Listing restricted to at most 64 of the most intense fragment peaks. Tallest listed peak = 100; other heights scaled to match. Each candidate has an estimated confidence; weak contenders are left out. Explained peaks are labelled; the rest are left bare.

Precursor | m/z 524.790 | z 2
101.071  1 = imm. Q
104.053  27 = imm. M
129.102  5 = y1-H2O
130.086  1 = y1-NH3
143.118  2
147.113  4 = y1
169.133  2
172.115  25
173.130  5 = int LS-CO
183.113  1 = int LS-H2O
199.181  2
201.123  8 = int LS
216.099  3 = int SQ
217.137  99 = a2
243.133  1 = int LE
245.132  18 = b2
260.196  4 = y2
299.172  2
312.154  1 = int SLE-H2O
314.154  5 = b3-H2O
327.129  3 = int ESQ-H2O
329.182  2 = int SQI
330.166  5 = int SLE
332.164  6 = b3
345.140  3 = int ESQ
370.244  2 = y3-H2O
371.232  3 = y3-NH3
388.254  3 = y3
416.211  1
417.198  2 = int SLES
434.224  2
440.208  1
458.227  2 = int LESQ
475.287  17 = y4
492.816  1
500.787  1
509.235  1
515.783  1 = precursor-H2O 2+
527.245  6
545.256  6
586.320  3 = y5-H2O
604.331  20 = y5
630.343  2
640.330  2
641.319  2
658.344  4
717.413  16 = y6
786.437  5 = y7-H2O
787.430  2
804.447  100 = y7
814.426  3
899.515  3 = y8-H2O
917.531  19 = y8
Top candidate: MLSLESQIK
Confidence: 99%
Molecular formula: C45H81N11O15S | Monoisotopic mass: 1047.5634 Da | Matched intensity: 86% | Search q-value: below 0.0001 | Protein's organism: Akkermansia muciniphila | Observed mass: 1047.565 Da | Residues the ladder does not order: none

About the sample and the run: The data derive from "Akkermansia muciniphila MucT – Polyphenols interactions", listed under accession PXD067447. Sample organism: Akkermansia muciniphila ATCC BAA-835. Sample conditions: strain: MucT (ATCC BAA-835); material: cells; medium: basal medium; treatment: vehicle control; time: 21 h. Proteins were cut into peptides with trypsin. Acquisition: HCD on Orbitrap Exploris 480.